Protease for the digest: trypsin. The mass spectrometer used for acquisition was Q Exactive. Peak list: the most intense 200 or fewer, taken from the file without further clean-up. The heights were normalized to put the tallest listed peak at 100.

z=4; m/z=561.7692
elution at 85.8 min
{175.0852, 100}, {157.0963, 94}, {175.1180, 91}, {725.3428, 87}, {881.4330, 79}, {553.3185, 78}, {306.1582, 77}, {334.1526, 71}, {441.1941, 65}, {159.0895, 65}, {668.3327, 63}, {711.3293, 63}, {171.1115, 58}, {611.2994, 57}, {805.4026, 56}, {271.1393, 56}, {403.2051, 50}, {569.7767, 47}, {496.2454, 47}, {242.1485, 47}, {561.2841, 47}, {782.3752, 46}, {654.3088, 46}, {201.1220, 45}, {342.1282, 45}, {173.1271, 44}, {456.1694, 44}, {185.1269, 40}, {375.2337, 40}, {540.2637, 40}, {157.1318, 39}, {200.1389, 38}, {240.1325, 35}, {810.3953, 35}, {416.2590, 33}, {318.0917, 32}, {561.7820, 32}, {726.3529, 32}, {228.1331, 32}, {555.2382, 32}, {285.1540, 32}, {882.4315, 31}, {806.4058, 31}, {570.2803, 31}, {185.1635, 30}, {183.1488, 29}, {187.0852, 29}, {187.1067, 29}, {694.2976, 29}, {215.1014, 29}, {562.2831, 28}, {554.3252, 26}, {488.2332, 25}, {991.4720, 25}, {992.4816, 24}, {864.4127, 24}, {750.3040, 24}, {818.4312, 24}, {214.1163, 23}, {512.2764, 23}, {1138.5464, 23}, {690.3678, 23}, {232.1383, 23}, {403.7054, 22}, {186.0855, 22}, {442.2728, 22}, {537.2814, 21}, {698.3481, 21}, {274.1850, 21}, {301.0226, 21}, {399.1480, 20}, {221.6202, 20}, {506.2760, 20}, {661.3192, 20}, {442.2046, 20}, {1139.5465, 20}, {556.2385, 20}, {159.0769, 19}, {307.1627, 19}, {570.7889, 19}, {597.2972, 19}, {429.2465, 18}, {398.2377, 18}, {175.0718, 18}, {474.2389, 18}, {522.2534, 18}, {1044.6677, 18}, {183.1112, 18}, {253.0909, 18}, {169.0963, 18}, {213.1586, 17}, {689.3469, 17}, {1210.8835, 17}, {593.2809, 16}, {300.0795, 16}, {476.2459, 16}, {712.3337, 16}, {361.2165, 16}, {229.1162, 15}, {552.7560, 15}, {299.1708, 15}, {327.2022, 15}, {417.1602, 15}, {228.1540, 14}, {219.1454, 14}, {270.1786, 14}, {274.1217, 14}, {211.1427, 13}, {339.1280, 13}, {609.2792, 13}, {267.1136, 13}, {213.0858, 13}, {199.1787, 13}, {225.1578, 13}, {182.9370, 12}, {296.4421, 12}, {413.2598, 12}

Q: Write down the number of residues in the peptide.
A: The peptide has 19 residues.

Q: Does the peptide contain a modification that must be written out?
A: No reportable modification.

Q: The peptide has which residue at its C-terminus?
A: R, that is, arginine.

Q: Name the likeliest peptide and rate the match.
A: FWVDSDVGTVFWHDHALGR (0.99)

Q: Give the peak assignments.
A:
immonium W	159.0895
y1	175.1180
y2	232.1383
int. ALG	242.1485
int. DSD-H2O	300.0795
a2	306.1582
a2 13C	307.1627
int. DSD	318.0917
b2	334.1526
y7(2+)	403.2051
y7(2+) 13C	403.7054
y4	416.2590
int. VDSD	417.1602
y8(2+)	496.2454
y5	553.3185
y5 13C	554.3252
y9(2+)	569.7767
int. VFWH	570.2803
y11-NH3(2+)	661.3192
y12-H2O(2+)	689.3469
y12(2+)	698.3481
b6	750.3040
y7	805.4026
y7 13C	806.4058
y8	991.4720
y8 13C	992.4816
y9	1138.5464
y9 13C	1139.5465

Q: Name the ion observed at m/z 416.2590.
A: The ion at m/z 416.2590 is y4, corresponding to the last 4 residues (ALGR), charge 1+.

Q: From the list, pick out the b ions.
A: b2 and b6.

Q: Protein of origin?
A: Plastocyanin-like domain-containing protein (NITMOv2_4529, A0A0K2GIY6), residues 929 to 947.